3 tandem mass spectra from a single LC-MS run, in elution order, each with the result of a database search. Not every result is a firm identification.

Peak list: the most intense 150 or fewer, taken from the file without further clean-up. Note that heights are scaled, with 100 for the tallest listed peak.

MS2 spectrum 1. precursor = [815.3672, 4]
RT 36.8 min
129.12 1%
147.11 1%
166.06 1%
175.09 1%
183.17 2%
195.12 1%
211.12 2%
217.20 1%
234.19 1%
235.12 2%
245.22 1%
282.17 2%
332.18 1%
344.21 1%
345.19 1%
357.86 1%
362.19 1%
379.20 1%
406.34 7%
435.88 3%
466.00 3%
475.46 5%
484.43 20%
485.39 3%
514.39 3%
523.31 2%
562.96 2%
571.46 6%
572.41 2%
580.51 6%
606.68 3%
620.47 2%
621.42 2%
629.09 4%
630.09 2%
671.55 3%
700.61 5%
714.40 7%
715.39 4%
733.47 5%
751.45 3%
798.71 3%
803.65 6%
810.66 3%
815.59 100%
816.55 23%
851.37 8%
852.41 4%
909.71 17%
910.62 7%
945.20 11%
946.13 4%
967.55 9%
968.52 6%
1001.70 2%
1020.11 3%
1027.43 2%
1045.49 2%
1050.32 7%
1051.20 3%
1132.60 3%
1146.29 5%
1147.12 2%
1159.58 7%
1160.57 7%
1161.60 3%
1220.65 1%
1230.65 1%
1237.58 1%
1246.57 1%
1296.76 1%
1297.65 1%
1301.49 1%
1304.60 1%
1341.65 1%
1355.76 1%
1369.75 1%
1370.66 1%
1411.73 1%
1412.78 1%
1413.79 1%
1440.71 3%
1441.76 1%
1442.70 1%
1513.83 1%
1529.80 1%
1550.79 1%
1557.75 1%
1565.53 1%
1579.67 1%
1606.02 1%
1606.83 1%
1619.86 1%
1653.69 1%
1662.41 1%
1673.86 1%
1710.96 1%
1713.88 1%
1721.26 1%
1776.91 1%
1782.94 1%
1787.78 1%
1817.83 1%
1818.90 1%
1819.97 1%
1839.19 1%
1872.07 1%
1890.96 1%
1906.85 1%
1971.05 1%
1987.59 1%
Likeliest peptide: PERDSEPFSN[Deamidated]PLAPDGHDVDDPHSFHQSK
Est. probability: 35%
Also possible: PERDSEPFSNPLAPDGHDVDDPHSFHQSK picked at isotope +1 (confidence 35%)
Explained peaks (first sequence):
129.12: y(1)-H2O
147.11: y(1)
217.20: y(2)-NH3
234.19: y(2)
344.21: y(3)-H2O
345.19: y(3)-NH3
357.86: b(6)++
362.19: y(3)
406.34: b(7)++
435.88: y(7)++
484.43: y(8)++
523.31: b(9)++
606.68: y(16)+++
700.61: y(19)+++
714.40: b(6)
733.47: y(6)
803.65: y(14)++
909.71: y(16)++
945.20: y(17)++
967.55: y(8)
968.52: y(8) 13C
1001.70: y(18)++
1027.43: b(9)-H2O
1045.49: b(9)
1050.32: y(19)++
1132.60: a(10)
1370.66: b(12)
1411.73: y(12)
1817.83: y(16)
1818.90: y(16) 13C

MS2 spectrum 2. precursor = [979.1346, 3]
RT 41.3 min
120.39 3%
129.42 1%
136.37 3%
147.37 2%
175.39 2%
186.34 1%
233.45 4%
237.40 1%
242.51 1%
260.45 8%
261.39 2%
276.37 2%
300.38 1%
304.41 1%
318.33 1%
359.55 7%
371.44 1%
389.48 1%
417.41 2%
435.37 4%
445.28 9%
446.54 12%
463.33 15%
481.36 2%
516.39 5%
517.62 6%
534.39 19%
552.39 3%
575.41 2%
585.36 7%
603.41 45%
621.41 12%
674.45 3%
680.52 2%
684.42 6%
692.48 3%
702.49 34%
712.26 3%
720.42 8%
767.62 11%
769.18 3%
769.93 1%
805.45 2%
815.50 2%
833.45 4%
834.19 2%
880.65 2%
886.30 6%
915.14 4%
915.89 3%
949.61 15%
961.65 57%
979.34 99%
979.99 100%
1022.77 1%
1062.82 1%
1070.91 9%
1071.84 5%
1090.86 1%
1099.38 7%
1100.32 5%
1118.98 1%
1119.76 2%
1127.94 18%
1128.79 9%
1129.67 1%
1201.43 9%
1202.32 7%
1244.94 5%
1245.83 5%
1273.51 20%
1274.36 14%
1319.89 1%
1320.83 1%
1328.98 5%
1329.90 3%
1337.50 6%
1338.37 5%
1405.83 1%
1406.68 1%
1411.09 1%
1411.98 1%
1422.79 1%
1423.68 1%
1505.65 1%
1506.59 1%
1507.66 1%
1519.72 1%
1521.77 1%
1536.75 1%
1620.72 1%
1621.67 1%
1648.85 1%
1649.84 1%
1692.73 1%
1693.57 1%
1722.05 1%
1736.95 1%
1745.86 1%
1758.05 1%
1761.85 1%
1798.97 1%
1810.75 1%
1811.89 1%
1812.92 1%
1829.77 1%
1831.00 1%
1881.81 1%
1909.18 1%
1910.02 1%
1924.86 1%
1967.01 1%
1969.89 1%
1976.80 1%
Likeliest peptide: IFQGSFGGPTLYENPHYQSPN[Deamidated]MHRR picked at isotope +1
Est. probability: 50%
Also possible: IFQGSFGGPTLYENPHYQ[Deamidated]SPNMHRR picked at isotope +1 (confidence 20%); IFQGSFGGPTLYEN[Deamidated]PHYQSPNMHRR picked at isotope +1 (confidence 20%)
Explained peaks (first sequence):
300.38: y(4)++
446.54: b(9)++ or b(4)
516.39: b(5)-NH3
680.52: b(6)
712.26: y(11)++
720.42: b(7)-NH3
834.19: y(13)++
886.30: y(23)-H2O+++
915.89: y(14)++
1070.91: y(17)++
1099.38: y(18)++
1118.98: y(19)-H2O++
1127.94: y(19)++
1201.43: y(20)++
1244.94: y(21)++
1273.51: y(22)++
1337.50: y(23)++
1745.86: b(16)
1829.77: y(14)

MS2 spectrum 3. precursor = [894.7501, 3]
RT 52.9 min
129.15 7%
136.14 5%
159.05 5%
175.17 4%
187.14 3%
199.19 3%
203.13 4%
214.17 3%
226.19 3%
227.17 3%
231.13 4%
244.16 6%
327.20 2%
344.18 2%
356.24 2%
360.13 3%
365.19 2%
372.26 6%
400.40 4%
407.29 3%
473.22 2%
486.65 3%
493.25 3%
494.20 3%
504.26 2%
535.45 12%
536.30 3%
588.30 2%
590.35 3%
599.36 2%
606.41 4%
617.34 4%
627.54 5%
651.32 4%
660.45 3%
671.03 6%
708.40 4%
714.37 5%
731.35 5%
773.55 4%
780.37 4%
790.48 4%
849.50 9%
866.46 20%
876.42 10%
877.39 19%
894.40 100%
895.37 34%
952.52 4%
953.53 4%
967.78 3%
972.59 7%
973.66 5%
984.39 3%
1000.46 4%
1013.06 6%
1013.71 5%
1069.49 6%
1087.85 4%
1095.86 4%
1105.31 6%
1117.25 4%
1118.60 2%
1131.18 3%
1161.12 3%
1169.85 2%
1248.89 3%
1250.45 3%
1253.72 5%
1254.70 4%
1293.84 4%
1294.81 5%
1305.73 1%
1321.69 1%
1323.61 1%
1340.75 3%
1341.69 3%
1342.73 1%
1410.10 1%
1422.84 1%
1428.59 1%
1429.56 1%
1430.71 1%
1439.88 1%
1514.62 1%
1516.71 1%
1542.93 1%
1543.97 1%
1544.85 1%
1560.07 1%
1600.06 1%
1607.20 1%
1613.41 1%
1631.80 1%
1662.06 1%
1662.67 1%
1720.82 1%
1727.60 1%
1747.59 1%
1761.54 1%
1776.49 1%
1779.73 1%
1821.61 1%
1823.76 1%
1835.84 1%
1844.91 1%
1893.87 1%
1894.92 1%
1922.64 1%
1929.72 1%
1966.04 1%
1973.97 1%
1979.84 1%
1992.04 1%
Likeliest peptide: DASAQQDSYEFVSPSPPADVSERAK picked at isotope +1
Est. probability: 90%
Also possible: n/a
Matched intensity: 21%
Explained peaks:
129.15: y(1)-H2O
136.14: Y immonium
159.05: a(2)
187.14: b(2)
327.20: b(4)-H2O
356.24: y(3)-H2O
473.22: b(5)
535.45: y(10)++
590.35: y(5)
627.54: y(12)++
671.03: y(13)++
849.50: y(16)-H2O++
972.59: y(9)
973.66: y(9) 13C
1069.49: y(10)
1105.31: y(20)++
1253.72: y(12)
1254.70: y(12) 13C
1340.75: y(13)
1422.84: y(14)-NH3
1428.59: b(13)
1429.56: b(13) 13C
1439.88: y(14)
1966.04: y(18)

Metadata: Organism(s): Homo sapiens. The study asks which proteins associate with the CTP synthetase CTPS1. GFP-tagged CTPS1 or GFP alone was stably expressed in CTPS1-knockout HEK293T cells and pulled down with anti-GFP beads for interactor identification by LC-MS/MS, with four independent samples per bait. Experimental condition: strain: HEK293T; material: cells; extract: GFP-Trap immunoprecipitate, on-bead tryptic digest. Digestion protease: trypsin. MS instrument: Orbitrap Fusion | fragmentation: HCD. Low-resolution MS/MS; allow 0.5 m/z on fragment masses.